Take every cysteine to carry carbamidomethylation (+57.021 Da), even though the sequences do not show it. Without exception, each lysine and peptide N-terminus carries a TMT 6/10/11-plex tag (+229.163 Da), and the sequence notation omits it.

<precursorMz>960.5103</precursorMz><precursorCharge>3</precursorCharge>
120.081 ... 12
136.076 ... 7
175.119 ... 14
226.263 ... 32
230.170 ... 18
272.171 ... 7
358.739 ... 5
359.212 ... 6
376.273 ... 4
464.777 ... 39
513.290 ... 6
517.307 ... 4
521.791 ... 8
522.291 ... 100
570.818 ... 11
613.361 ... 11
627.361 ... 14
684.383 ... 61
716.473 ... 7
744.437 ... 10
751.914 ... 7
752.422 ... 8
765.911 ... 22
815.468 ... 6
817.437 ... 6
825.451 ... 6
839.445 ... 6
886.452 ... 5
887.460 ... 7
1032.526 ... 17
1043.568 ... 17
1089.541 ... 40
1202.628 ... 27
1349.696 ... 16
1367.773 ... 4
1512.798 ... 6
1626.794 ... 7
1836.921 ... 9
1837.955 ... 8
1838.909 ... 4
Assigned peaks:
ion	m/z
y1	175.119
y5	517.307
y8	744.437
y9	815.468
y11	1032.526
y12	1089.541
y13	1202.628
y14	1349.696
y16	1626.794
y18	1836.921
b1	359.212
b2	716.473
b2^2	358.739
b4^2	464.777
b5	1043.568
b5^2	522.291
b6^2	570.818
b7^2	627.361
b8	1367.773
b8^2	684.383
b9^2	765.911
b10^2	839.445
y6-NH3	613.361
b5-H2O^2	513.290
b9-H2O	1512.798
b11-NH3^2	887.460
F immonium	120.081
Y immonium	136.076
intact tag	230.170
Best match: EKPDDPLNYFLGGCAGGLTLGAR [99%]
Source protein: NADH dehydrogenase [ubiquinone] 1 alpha subcomplex subunit 11 (NDUFA11, Q86Y39)
Position in protein: 82-104
Protein's organism: Homo sapiens
Precursor neutral mass: 2878.509 Da
Order not fixed by the main ion series: P3-D4, G13-C14, G16-L18, T19-A22

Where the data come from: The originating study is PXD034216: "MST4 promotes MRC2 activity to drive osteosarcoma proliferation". Organism of origin: Homo sapiens. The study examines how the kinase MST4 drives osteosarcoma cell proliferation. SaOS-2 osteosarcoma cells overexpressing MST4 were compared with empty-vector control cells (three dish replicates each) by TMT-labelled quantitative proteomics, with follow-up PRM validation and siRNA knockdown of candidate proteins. The sample: strain: SaOS-2; material: osteosarcoma cells; tmt mix: MST4 overexpression and empty vector control, three replicates each. Proteins were subjected to digestion with trypsin. Precursors were fragmented using HCD; instrument: Orbitrap Fusion.